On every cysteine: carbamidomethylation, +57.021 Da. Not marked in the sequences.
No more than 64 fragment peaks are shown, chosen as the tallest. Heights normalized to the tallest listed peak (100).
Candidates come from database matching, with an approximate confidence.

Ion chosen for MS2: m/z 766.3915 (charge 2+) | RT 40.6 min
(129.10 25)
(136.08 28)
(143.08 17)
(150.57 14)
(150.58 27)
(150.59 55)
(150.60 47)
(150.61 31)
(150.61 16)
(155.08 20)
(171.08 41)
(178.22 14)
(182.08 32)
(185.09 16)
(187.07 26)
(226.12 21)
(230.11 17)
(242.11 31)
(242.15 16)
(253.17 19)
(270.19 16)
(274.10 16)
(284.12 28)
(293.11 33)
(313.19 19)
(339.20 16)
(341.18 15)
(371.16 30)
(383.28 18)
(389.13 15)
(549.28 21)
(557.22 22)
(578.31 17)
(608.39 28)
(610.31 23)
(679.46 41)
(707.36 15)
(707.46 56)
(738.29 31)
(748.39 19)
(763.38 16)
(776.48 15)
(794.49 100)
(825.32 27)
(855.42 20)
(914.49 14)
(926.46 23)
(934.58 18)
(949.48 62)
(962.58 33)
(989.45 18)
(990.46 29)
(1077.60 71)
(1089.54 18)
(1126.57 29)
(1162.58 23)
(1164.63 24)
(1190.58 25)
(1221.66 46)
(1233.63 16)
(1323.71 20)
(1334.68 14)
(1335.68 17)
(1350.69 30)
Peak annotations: y1 +Y 182.08, y7 738.29, y8 +S 825.32, b2 +LR 270.19, b3 +L 383.28, b5 +PQ 608.39, b6 +V 707.46, b7 +S 794.49, b9 +PA 962.58, b10 +D 1077.60, b11 +S 1164.63, b12 +G 1221.66, b13 +E 1350.69, y2-18 293.11, b2-17 253.17, b7-18 776.48, a6 679.46, a9 934.58, internal ADS 274.10, internal PAD 284.12, internal LPQ 339.20, internal SPAD 371.16, internal DSGE 389.13, internal PADSGE 557.22, immonium Y 136.08
Assignment: LRLPQVSPADSGEY, probability 99%
Elemental formula: C67H106N18O23
Monoisotopic mass: 1530.7678 Da
Intensity explained: 47%
Cleavages seen: 10 of 13
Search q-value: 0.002
Organism: Homo sapiens
Measured neutral mass: 1530.768 Da
Specificity: one end was not made by the enzyme

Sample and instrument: The sample under study is from Homo sapiens. Digestion enzyme: trypsin. Acquired on Orbitrap Fusion Lumos with HCD.